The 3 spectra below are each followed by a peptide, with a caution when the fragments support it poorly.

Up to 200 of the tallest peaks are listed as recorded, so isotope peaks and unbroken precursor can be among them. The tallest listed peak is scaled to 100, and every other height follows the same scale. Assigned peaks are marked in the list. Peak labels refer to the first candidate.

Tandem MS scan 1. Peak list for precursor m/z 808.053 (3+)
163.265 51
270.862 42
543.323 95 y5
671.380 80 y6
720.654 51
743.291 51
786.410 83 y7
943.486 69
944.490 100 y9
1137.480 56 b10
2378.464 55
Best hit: LAFAEEVM(+15.99)DDILDSADQPLTGR
Probability correct: 0.60
Other candidates: another sequence or form 0.40
Observed mass: 2421.137 Da

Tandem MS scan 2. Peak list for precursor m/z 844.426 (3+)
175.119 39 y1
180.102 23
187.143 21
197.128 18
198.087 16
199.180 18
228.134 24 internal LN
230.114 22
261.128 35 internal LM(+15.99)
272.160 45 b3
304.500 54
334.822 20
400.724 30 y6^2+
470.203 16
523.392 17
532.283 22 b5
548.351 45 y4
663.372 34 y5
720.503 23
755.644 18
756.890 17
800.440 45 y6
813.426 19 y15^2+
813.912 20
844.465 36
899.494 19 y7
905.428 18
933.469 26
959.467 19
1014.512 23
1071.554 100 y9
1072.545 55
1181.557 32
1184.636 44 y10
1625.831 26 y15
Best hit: TGILM(+15.99)LNM(+15.99)GGPETLGDVHDFLLR
Probability correct: 0.90
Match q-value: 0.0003
Source protein: Ferrochelatase, mitochondrial (FECH, P22830)
Protein's organism: Homo sapiens
Observed mass: 2530.256 Da
Order not fixed by the main ion series: T1-I3, L4-M5, L6-M8, G9-T13, G15-D16, F20-L22

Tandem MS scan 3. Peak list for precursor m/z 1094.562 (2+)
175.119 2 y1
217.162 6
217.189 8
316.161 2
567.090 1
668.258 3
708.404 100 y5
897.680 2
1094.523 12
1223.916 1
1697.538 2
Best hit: QAPDPNLEWTQISTRYLR
Probability correct: 0.55
Other candidates: another sequence or form 0.45
Observed mass: 2187.109 Da

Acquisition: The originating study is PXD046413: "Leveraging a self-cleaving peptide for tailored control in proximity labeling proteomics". Origin (species): Homo sapiens. Proteolysis was carried out with trypsin. The mass spectrometer was Q Exactive HF. Where isotope peaks gave a fragment's charge, it was converted to its singly charged m/z.